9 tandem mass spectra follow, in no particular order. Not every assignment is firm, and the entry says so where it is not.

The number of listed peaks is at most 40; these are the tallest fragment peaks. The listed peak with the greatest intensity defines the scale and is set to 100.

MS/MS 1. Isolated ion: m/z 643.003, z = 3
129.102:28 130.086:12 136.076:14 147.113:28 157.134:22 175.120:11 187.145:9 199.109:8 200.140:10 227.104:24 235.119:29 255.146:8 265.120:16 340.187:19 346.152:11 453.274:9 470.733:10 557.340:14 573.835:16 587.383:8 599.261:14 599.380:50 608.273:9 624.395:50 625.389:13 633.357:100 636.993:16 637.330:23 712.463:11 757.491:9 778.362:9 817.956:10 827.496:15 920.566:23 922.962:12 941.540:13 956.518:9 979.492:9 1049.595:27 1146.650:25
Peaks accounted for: 147.113 y1 +K, 187.145 y3++ +LL, 599.380 y5 +PE, 712.463 y6 +L, 827.496 y7 +D, 941.540 y8 +N, 817.956 y14++, 608.273 b10++, 129.102 y1-H2O, 130.086 y1-NH3, 633.357 y11-H2O++, 599.261 b10-H2O++, 265.120 a2, 636.993 prec-H2O+++, 637.330 prec-NH3+++, 199.109 internal PE-CO, 227.104 internal PE, 340.187 internal LPE, 453.274 internal LPEL, 136.076 imm. Y
Ranked matches:
1) EYDHVKDVNDLPELLK (highly likely)
Theoretical neutral mass: 1925.9735 Da

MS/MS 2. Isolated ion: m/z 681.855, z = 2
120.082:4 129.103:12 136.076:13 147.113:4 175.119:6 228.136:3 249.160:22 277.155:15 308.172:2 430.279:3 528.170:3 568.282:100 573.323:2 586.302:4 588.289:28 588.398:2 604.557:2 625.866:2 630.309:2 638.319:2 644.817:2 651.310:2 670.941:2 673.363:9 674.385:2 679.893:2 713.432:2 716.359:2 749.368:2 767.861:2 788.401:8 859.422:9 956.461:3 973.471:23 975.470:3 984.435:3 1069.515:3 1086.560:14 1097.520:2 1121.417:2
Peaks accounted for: 175.119 y1 +R, 430.279 y4 +AAI, 673.363 y6 +NE, 788.401 y7 +D, 859.422 y8 +A, 973.471 y9 +N, 1086.560 y10 +I, 277.155 b2 +LY, 249.160 a2, 136.076 imm. Y
Ranked matches:
1) LYINADNEAAIR (almost certain)
Theoretical neutral mass: 1361.6939 Da

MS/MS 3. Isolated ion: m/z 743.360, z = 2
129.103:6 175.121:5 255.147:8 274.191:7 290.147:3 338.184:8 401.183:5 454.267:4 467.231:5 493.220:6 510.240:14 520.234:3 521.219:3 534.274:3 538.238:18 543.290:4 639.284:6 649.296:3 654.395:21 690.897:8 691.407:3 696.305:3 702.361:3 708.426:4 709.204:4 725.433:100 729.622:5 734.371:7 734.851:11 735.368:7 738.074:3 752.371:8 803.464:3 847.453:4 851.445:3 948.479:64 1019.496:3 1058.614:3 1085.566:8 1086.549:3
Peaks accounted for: 175.121 y1 +R, 338.184 y2 +Y, 467.231 y3 +E, 639.284 y5 +GD, 752.371 y6 +L, 851.445 y7 +V, 948.479 y8 +P, 1085.566 y9 +H, 401.183 b4, 538.238 b5 +H, 734.371 b7 +PV, 847.453 b8 +L, 1019.496 b10 +GD, 510.240 b10++, 534.274 y9-H2O++, 520.234 b5-H2O, 521.219 b5-NH3, 734.851 prec-NH3++
Ranked matches:
1) TGNQHPVLGDEYR (almost certain)
Theoretical neutral mass: 1484.7008 Da

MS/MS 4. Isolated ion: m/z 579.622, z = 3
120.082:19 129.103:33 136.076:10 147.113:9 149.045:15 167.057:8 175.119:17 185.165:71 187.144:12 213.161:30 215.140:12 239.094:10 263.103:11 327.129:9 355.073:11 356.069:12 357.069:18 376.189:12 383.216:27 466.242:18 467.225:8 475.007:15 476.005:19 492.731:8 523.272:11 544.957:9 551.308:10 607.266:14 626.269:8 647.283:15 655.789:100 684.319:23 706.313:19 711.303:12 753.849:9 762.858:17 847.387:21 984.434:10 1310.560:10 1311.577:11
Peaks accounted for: 175.119 y1 +R, 383.216 y3 +HA, 684.319 y5 +WD, 847.387 y6 +Y, 984.434 y7 +H, 492.731 y7++, 607.266 y9++ +ND, 1310.560 y10 +P, 655.789 y10++, 706.313 y11++ +T, 762.858 y12++ +L, 213.161 b2 +LV, 647.283 y10-NH3++, 753.849 y12-H2O++, 185.165 a2, 187.144 internal LT-CO, 215.140 internal LT, 327.129 internal PND, 136.076 imm. Y
Ranked matches:
1) LVLTPNDHYWDHAR (almost certain)
Theoretical neutral mass: 1735.8431 Da

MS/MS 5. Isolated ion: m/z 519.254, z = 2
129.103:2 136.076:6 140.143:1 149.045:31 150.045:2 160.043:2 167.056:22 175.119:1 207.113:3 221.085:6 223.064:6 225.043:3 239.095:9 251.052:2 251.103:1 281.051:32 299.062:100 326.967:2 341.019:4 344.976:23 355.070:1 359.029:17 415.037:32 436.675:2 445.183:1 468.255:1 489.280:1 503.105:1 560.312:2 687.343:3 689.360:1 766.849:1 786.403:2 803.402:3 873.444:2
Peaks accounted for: 175.119 y1 +R, 489.280 y5, 560.312 y6 +A, 689.360 y7 +E, 803.402 y8 +N, 207.113 a2, 136.076 imm. Y
Ranked matches:
1) AYNEASGGLR (highly likely)
Theoretical neutral mass: 1036.4938 Da

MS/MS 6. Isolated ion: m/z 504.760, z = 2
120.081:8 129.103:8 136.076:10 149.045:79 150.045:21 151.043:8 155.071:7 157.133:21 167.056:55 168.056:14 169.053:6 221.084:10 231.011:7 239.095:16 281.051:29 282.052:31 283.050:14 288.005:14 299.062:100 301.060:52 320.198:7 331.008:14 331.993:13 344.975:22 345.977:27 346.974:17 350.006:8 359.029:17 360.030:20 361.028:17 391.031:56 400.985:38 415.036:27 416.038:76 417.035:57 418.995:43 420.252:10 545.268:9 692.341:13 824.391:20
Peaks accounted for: 824.391 y7, 692.341 y6-H2O, 157.133 a2, 120.081 imm. F
Ranked matches:
1) ALNSSVFDR (about even)

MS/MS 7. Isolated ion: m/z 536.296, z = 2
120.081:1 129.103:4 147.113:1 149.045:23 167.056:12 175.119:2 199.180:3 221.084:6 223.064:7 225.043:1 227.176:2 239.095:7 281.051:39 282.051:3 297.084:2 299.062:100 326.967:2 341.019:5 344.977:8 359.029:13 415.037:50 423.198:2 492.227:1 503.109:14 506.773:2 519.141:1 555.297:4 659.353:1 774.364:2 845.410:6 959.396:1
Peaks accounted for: 175.119 y1 +R, 659.353 y7, 774.364 y8 +D, 845.410 y9 +A, 227.176 b2 +IL, 199.180 a2
Ranked matches:
1) ILADAAVDAGR (more likely than not)

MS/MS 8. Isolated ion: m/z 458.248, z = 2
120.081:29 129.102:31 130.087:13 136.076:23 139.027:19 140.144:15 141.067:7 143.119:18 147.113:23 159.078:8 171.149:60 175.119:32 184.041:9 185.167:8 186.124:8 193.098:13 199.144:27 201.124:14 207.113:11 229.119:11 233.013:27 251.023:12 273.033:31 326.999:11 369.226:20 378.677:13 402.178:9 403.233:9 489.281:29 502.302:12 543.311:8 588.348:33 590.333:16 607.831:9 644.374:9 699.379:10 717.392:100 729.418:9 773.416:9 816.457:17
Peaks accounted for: 175.119 y1 +R, 403.233 y3 +EV, 502.302 y4 +V, 729.418 y6 +NL, 159.078 a2
Ranked matches:
1) ADNLVEVR (highly likely)
Theoretical neutral mass: 914.4821 Da

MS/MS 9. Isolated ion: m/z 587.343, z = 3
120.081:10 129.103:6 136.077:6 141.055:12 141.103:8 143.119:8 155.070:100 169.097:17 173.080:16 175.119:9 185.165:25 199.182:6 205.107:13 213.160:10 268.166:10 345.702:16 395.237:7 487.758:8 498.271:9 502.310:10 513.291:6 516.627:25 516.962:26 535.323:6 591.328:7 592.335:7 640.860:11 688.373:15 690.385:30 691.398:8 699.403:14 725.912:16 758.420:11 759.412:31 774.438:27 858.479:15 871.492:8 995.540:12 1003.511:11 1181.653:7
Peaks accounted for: 175.119 y1 +R, 688.373 y6, 759.412 y7 +A, 858.479 y8 +V, 995.540 y9 +H, 498.271 y9++, 1181.653 y11 +SV, 591.328 y11++, 640.860 y12++ +V, 690.385 y13++ +V, 725.912 y14++ +A, 774.438 y15++ +P, 516.627 y15+++, 213.160 b2 +VL, 185.165 a2, 268.166 internal PAV, 516.962 y15+++ M+1
Ranked matches:
1) VLPAVVSVHVAGTQVQR (almost certain)
Theoretical neutral mass: 1759.0105 Da

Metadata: Proteolytic enzyme: trypsin. Data were collected with HCD fragmentation on LTQ Orbitrap Elite.